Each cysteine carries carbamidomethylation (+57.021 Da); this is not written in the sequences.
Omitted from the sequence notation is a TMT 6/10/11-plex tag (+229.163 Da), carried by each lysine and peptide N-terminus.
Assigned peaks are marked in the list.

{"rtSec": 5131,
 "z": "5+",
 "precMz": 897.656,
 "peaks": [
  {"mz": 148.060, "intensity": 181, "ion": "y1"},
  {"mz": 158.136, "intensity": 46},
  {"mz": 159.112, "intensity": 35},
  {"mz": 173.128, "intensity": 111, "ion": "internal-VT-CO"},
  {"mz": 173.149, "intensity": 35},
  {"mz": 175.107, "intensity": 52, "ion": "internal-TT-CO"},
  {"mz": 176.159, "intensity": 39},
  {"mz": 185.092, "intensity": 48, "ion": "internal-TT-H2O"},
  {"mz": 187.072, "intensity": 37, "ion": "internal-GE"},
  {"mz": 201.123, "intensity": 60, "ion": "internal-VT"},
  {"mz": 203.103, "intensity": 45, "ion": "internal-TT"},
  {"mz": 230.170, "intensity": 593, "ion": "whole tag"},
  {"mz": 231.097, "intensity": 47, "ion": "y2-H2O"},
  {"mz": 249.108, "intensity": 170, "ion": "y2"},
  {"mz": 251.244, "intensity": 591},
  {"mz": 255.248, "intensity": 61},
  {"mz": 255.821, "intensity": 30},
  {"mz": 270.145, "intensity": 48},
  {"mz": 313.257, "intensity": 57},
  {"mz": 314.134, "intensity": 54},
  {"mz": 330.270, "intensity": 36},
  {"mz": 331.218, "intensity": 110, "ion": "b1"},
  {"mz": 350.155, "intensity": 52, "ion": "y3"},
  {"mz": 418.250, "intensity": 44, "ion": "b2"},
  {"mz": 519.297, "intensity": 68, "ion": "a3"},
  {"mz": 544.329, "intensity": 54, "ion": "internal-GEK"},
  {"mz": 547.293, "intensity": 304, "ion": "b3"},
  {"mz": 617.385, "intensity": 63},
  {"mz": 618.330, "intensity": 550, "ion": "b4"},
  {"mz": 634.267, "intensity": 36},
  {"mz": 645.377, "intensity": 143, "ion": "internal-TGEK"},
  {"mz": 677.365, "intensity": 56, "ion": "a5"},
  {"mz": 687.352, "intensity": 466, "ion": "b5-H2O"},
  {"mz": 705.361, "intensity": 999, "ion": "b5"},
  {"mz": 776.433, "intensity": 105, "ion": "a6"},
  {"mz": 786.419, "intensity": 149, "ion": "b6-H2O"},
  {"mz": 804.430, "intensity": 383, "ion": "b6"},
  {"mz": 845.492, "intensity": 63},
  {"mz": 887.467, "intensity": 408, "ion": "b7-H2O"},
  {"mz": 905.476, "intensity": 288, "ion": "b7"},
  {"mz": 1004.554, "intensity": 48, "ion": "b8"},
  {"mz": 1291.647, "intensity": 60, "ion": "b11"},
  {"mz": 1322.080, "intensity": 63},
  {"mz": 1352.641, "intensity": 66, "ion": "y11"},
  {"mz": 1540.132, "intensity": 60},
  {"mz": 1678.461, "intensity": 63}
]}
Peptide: TSEASVTVTGEKPVEEGNENKEESKGEEGGETTE [fairly high, 90%]
Mods: only the fixed ones | Molecular formula: C175[13C]16H311N43[15N]4O75 | Calculated mass: 4483.2385 Da | Backbone bonds with an ion: 13 of 33 | Protein's organism: Mytilus galloprovincialis | Precursor neutral mass: 4483.244 Da

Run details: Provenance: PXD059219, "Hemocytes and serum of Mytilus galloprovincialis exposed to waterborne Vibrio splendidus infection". Sample: Mytilus galloprovincialis. Recorded for this sample: run type: fraction series; material: hemocytes; tmt mix: 5 control and 5 Vibrio splendidus infected pools; fraction: high pH fraction 3. Digestion of the proteins employed trypsin. Instrument: LTQ Orbitrap Elite.